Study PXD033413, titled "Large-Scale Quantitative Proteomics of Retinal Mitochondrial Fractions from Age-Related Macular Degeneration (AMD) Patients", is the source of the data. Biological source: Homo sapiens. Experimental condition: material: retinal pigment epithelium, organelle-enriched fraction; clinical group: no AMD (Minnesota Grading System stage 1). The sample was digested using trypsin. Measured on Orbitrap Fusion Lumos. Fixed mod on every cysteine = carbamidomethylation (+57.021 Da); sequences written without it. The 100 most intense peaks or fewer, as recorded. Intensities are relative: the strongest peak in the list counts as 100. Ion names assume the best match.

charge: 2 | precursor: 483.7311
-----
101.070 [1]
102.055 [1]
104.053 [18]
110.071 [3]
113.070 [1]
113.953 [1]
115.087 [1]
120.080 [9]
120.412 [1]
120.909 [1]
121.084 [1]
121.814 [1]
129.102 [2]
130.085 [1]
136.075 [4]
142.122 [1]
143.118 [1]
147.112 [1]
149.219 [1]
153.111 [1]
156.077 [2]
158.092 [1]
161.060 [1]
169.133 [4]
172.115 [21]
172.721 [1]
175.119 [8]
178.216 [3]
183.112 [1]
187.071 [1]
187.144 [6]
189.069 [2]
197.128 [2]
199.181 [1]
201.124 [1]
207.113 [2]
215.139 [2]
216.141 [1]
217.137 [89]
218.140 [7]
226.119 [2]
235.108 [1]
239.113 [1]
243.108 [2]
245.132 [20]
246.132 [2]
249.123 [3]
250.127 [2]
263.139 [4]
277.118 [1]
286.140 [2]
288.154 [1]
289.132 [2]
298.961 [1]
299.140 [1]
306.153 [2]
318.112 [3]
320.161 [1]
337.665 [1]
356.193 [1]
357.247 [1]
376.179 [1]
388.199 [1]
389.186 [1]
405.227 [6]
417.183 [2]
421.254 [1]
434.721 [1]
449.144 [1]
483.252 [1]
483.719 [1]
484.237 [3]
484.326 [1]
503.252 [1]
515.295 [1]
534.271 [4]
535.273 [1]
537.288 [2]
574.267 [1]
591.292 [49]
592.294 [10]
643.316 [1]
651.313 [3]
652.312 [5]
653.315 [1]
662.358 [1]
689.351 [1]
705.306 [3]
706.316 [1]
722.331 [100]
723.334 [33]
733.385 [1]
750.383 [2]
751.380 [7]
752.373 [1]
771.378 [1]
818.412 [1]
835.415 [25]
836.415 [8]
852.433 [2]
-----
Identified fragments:
* 102.055 = immonium E
* 104.053 = immonium M
* 158.092 = y1-NH3
* 175.119 = y1
* 187.071 = int. GE
* 189.069 = int. MG
* 217.137 = a2
* 218.140 = a2 isotope
* 245.132 = b2
* 286.140 = int. GEV
* 289.132 = y2-NH3
* 318.112 = int. MGE
* 388.199 = y3-NH3
* 405.227 = y3
* 417.183 = int. MGEV
* 534.271 = y4
* 535.273 = y4 isotope
* 574.267 = y5-NH3
* 591.292 = y5
* 592.294 = y5 isotope
* 705.306 = y6-NH3
* 706.316 = y6-NH3 isotope
* 722.331 = y6
* 723.334 = y6 isotope
* 835.415 = y7
* 836.415 = y7 isotope
Call: MLMGEVMR
Confidence: 99%
PTMs: none | Formula: C39H71N11O11S3 | Calculated monoisotopic mass: 965.4497 Da | Explained intensity: 73% | Cleavages seen: 6 of 7 | From protein: V-type proton ATPase subunit D (ATP6V1D, Q9Y5K8) | Taxon: Homo sapiens | Neutral mass: 965.448 Da | Residues the ladder does not order: V6-M7